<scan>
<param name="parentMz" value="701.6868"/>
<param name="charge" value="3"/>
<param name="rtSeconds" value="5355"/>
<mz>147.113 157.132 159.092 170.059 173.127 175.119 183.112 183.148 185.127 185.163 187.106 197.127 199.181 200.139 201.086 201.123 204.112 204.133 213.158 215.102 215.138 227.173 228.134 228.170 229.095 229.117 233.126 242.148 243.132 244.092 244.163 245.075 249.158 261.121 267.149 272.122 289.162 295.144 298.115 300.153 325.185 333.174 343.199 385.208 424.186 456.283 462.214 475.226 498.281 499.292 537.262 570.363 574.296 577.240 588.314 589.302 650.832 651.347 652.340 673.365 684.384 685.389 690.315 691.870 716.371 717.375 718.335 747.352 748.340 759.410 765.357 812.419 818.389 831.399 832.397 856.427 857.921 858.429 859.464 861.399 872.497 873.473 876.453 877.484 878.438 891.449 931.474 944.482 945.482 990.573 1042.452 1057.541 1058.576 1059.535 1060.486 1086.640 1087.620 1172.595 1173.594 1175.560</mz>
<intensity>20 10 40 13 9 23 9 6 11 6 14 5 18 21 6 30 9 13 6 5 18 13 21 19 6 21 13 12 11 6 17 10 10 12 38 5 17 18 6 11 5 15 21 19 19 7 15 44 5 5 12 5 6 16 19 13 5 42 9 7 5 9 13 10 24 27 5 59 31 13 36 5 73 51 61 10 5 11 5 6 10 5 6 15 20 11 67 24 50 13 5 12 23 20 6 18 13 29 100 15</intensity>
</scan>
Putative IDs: {"FFPYYINNILAGLDEEGK": "99%"}
Modifications: none; Theoretical neutral mass: 2102.0361 Da; Matched intensity: 29%; Bond coverage: 12 of 17; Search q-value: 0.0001; From protein: Proteasome subunit beta type-1 (100121041, A0A7M7GFD8); Residues: 124-141; Observed mass: 2102.039 Da
Peaks accounted for:
  147.113 y1
  187.106 y2-NH3
  204.133 y2
  242.148 LAG internal
  267.149 a2
  295.144 b2
  333.174 y3
  424.186 PYY internal
  462.214 y4
  577.240 y5
  718.335 b5
  747.352 y7
  765.357 PYYINN internal
  818.389 y8
  831.399 b6
  856.427 y15++
  931.474 y9
  1042.452 b8-NH3
  1172.595 b9

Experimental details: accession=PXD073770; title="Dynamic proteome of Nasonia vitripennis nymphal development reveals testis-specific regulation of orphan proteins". The sample material stems from Nasonia vitripennis. Digestion of the proteins employed trypsin. The data come from Q Exactive HF.